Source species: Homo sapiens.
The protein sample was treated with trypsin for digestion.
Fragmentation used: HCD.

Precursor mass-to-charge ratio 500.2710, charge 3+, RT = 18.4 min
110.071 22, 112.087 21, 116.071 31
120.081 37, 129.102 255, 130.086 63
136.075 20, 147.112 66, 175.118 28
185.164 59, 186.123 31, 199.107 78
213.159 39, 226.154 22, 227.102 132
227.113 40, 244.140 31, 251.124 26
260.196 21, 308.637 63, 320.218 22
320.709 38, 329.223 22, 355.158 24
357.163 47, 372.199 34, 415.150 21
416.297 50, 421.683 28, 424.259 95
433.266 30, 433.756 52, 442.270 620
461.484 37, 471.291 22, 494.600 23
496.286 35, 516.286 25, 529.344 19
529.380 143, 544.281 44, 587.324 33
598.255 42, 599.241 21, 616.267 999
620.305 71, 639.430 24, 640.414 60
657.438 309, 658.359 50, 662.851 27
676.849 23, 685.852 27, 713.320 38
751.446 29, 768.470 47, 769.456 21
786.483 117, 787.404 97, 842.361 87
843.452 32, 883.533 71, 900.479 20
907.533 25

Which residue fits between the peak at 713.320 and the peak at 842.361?
Taking the difference yields 129.041, in agreement with glutamate (E), residue mass 129.043.

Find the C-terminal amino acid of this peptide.
Lysine (K).

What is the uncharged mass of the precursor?
1497.791 Da, found by subtracting 1.00728 from the m/z and multiplying the difference by 3.

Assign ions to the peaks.
147.112 y1 +K; 260.196 y2 +L; 416.297 y3 +R; 529.380 y4 +L; 657.438 y5 +Q; 329.223 y5^2; 786.483 y6 +E; 883.533 y7 +P; 442.270 y7^2; 244.140 b2 +SR; 372.199 b3 +Q; 251.124 b4^2 +E; 616.267 b5 +D; 308.637 b5^2; 713.320 b6 +P; 357.163 b6^2; 842.361 b7 +E; 421.683 b7^2; 620.305 b10^2 +QLR; 676.849 b11^2 +L; 129.102 y1-H2O; 130.086 y1-NH3; 640.414 y5-NH3; 320.709 y5-NH3^2; 768.470 y6-H2O; 769.456 y6-NH3; 433.266 y7-H2O^2; 433.756 y7-NH3^2; 227.113 b2-NH3; 598.255 b5-H2O; 599.241 b5-NH3; 199.107 int(PE-CO); 227.102 int(PE); 355.158 int(PEQ); 112.087 immonium R-NH3

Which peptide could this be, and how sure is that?
1. SRQEDPEQLRLK	strong

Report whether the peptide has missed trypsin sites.
Cleavage did not occur after R2 and R10; the total is 2.